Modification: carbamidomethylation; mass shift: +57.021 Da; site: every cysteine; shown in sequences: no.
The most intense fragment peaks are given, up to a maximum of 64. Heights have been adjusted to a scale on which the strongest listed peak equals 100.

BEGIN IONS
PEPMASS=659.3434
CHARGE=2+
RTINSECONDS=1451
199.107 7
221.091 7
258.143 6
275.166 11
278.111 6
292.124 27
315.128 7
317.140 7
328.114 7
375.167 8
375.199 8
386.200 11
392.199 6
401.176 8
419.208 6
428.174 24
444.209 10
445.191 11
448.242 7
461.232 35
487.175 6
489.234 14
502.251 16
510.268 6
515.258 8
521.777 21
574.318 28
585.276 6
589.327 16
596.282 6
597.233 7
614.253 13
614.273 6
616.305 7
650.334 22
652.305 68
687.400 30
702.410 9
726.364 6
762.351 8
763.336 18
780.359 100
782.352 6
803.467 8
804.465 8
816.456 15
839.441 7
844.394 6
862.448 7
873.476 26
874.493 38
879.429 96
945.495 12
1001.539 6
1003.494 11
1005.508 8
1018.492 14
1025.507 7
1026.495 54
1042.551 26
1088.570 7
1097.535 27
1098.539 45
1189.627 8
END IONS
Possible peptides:
1. QTSQWLLGEQK, 99%
Modifications: none | Theoretical neutral mass: 1316.6725 Da | Mass error: -0.2 ppm | Explained intensity: 30% | Cleavages seen: 7 of 10 | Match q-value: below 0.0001 | Protein: Hemogen (Hemgn, Q9ERZ0) | Protein's organism: Mus musculus | Measured neutral mass: 1316.672 Da
What each peak is: 461.23 is y4; 574.32 is y5 +L; 687.40 is y6 +L; 873.48 is y7 +W; 1001.54 is y8 +Q; 1088.57 is y9 +S; 1189.63 is y10 +T; 317.14 is b3 +QTS; 258.14 is y2-NH3; 386.20 is y3-H2O; 444.21 is y4-NH3; 428.17 is b4-NH3; 614.25 is b5-NH3; 726.36 is b6-H2O; 839.44 is b7-H2O; 1025.51 is b9-H2O; 1026.50 is b9-NH3; 650.33 is precursor-H2O++; 315.13 is internal GEQ; 515.26 is internal SQWL
Likely interfering peptide: YNPENLATLER/2 at m/z 660.33, with 278.11 is b2; 375.17 is b3; 589.33 is y5; 702.41 is y6; 816.46 is y7; 945.50 is y8; 1042.55 is y9

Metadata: The analysed material came from Mus musculus. Conditions of this sample: material: spleen macrophages; health: beta-thalassemia; genotype: Hbbth3/+ (heterozygous beta1/beta2 globin deletion). Protease: trypsin. Analysis was carried out on timsTOF Pro 2.